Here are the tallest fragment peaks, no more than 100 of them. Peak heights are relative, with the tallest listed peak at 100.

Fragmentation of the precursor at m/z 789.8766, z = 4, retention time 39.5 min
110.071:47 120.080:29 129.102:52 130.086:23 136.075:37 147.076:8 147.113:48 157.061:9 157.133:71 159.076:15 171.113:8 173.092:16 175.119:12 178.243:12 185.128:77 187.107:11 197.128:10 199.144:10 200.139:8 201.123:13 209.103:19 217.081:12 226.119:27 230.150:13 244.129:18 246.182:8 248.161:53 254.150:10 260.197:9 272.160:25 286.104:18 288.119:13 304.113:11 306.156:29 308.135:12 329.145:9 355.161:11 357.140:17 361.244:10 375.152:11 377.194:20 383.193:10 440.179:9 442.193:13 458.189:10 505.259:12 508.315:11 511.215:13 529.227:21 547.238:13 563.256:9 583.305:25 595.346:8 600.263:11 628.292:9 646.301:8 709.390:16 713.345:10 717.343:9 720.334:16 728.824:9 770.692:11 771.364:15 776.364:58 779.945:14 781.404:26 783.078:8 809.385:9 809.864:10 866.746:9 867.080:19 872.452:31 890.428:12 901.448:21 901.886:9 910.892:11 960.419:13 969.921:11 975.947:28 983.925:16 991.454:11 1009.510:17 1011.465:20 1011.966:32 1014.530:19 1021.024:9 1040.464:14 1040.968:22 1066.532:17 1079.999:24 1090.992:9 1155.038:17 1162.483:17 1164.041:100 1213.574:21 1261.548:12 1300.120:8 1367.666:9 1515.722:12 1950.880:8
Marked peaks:
147.113	y(1)
248.161	y(2)
361.244	y(3)
508.315	y(4)
595.346	y(5)
709.390	y(6)
872.452	y(7)
1066.532	y(8)
583.305	y(9)++
1367.666	y(11)
1950.880	y(16)
975.947	y(16)++
1011.465	y(17)++
1079.999	y(18)++
720.334	y(18)+++
1164.041	y(20)++
776.364	y(20)+++
1213.574	y(21)++
809.385	y(21)+++
866.746	y(23)+++
890.428	y(24)+++
991.454	y(27)+++
185.128	b(2)
272.160	b(3)
129.102	y(1)-H2O
130.086	y(1)-NH3
230.150	y(2)-H2O
1155.038	y(20)-H2O++
254.150	b(3)-H2O
713.345	b(8)-H2O
157.133	a(2)
159.076	int(AS)
171.113	int(AV)
173.092	int(AT)
197.128	int(VP)
209.103	int(AH)
217.081	int(SE)
226.119	int(ATA-H2O)
244.129	int(ATA)
286.104	int(SSE-H2O)
288.119	int(SEA)
304.113	int(SSE)
306.156	int(PAH)
375.152	int(ASSE)
377.194	int(PAHA)
563.256	int(PAHAGE)
110.071	immonium H
120.080	immonium F
136.075	immonium Y
867.080	y(23)+++ isotope
1011.966	y(17)++ isotope
Possible sequences:
#1 IASSEATAVPAHAGESYFSDVH[+57.0215]YNSFITK, toss-up
#2 IASSEATAVPAHAGESYFSD[+57.0215]VHYNSFITK, long shot
Measured neutral mass: 3155.477 Da

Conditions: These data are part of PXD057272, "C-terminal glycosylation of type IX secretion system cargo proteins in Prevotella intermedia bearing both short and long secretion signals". The sample is from Prevotella intermedia ATCC 25611 = DSM 20706. Sample details: strain: ATCC 25611; medium: brain-heart infusion and tryptic soy broth with hemin, vitamin K and cysteine; time: 24 h growth. Digestion of the proteins employed trypsin. Instrument: Orbitrap Fusion Lumos.